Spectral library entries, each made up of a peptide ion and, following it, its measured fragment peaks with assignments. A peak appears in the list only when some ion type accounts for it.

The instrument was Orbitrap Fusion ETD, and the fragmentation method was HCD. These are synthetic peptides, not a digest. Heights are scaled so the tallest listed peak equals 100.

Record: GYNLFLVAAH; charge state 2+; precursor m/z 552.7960
884.500, 25 "y8";
867.473, 6 "y8-17";
770.454, 26 "y7";
657.371, 100 "y6";
595.286, 3 "b5";
543.790, 8 "prec-18^2+";
510.303, 58 "y5";
488.286, 3 "int(NLFL)";
448.219, 12 "b4";
431.268, 7 "int(FLVA)";
420.224, 9 "a4";
397.218, 39 "y4";
375.201, 12 "int(NLF)";
360.228, 3 "int(FLV)";
355.233, 6 "int(LVAA)";
335.134, 64 "b3";
307.141, 7 "a3";
298.150, 45 "y3";
284.197, 6 "int(LVA)";
278.113, 7 "int(YN)";
261.159, 13 "int(LF)";
242.149, 6 "int(VAA)";
233.165, 8 "int(LF-28)";
228.135, 13 "int(NL)";
227.114, 40 "y2";
221.092, 31 "b2";
213.159, 3 "int(LV)";
209.104, 3 "y2-18";
200.139, 28 "int(NL-28)";
193.097, 95 "a2";
171.112, 3 "int(VA)";
156.077, 59 "y1";
143.117, 3 "int(VA-28)";
136.076, 37 "imm(Y)";
120.081, 24 "imm(F)";
110.071, 15 "imm(H)"
Confidence: 99%

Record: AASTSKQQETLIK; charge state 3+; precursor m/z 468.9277
987.583, 5 "y8";
860.482, 6 "y7 isotope";
859.490, 19 "y7";
842.465, 7 "y7-17";
841.477, 3 "y7-18";
731.427, 9 "y6";
714.403, 2 "y6-17";
667.368, 29 "y12^2+";
658.359, 8 "y12-18^2+";
631.850, 100 "y11^2+";
623.349, 14 "y11-18^2+ isotope";
622.846, 13 "y11-18^2+";
603.368, 7 "y5";
588.334, 22 "y10^2+";
537.811, 32 "y9^2+";
529.292, 3 "y9-17^2+";
494.294, 9 "y8^2+";
485.781, 2 "y8-17^2+";
474.327, 11 "y4";
462.924, 3 "prec-18^3+";
373.282, 3 "y3";
260.197, 15 "y2";
258.107, 2 "int(QE)";
230.113, 3 "b3";
216.134, 9 "int(SK)";
215.139, 2 "int(TL)";
189.086, 7 "int(ST)";
171.076, 2 "int(ST-18)";
161.092, 3 "int(ST-28)";
159.077, 2 "int(AS)";
147.113, 27 "y1";
143.081, 40 "b2";
130.086, 12 "y1-17";
129.102, 33 "y1-18";
115.087, 59 "a2"
Confidence: 99%

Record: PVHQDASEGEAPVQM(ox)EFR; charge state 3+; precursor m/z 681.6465
1179.546, 4 "y10";
1121.484, 38 "b11";
1093.482, 4 "a11";
1050.447, 33 "b10";
1032.434, 4 "b10-18";
1022.447, 4 "a10";
993.479, 13 "y8";
929.475, 8 "y8-64";
922.443, 100 "y7";
921.405, 24 "b9";
905.415, 4 "y7-17";
903.392, 3 "b9-18";
864.381, 19 "b8";
858.446, 57 "y7-64";
846.376, 8 "b8-18";
825.392, 18 "y6";
761.389, 9 "y6-64";
735.341, 11 "b7";
726.323, 32 "y5";
717.337, 5 "b7-18";
709.297, 3 "y5-17";
708.308, 4 "y5-18";
662.326, 13 "y5-64";
648.309, 17 "b6";
598.263, 10 "y4";
577.274, 8 "b5";
561.246, 12 "b11^2+";
552.236, 4 "b11-18^2+";
534.263, 4 "y4-64";
525.728, 27 "b10^2+";
516.720, 5 "b10-18^2+";
497.244, 19 "y8^2+";
465.243, 3 "y8-64^2+";
461.725, 94 "y7^2+";
461.207, 19 "b9^2+";
453.210, 3 "y7-17^2+";
452.196, 6 "b9-18^2+";
451.232, 5 "y3";
432.693, 7 "b8^2+";
429.728, 10 "y7-64^2+";
423.690, 7 "b8-18^2+";
368.175, 3 "b7^2+";
354.660, 3 "y5-18^2+";
334.185, 3 "b3";
325.188, 4 "int(PVQ)";
322.186, 9 "y2";
274.102, 3 "int(DAS)";
258.108, 9 "int(GEA)";
201.086, 4 "int(EA)";
197.128, 9 "b2";
187.071, 11 "int(DA)";
175.119, 6 "y1";
169.133, 19 "a2";
102.055, 11 "imm(E)"
Confidence: 99%